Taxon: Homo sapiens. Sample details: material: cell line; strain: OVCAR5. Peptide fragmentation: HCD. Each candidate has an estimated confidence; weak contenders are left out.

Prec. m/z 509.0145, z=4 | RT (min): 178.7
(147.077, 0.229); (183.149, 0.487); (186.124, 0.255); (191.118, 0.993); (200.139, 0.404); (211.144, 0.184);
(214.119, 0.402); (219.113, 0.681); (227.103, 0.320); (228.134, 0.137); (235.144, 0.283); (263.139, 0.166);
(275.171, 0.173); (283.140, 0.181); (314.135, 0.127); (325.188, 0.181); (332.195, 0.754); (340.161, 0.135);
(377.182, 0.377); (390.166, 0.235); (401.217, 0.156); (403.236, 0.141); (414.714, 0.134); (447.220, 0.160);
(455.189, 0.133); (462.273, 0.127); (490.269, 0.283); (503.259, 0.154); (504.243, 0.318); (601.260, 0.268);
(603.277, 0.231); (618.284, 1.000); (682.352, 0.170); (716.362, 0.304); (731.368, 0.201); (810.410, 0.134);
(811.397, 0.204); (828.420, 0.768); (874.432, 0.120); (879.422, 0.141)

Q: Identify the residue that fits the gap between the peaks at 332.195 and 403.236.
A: The gap amounts to 71.041; the matching residue is alanine (A) at residue mass 71.037.

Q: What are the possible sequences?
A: AFLASPEYVNLPINGN(deam)GKQ
Estimated confidence: fairly high, 95%

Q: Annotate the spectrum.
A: y6 618.284, a2 191.118, y8 828.420, b3 332.195, b2 219.113, int LP-CO 183.149, int NL-CO 200.139, int VN 214.119, int YVN 377.182, int PE 227.103, y5 504.243, b7 716.362, b5 490.269, int YV-CO 235.144, y6-NH3 601.260, int GK 186.124, int PEY 390.166, int PEYVN 603.277, y1 147.077, y8-NH3 811.397, y7 731.368, int LP 211.144, int NLP 325.188, y2 275.171, int YV 263.139, y4 447.220, b4 403.236, b8 879.422, int NL 228.134, y8++ 414.714, int SPE 314.135, a5 462.273

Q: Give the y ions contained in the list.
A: y1, y2, y4, y5, y6, y7 and y8.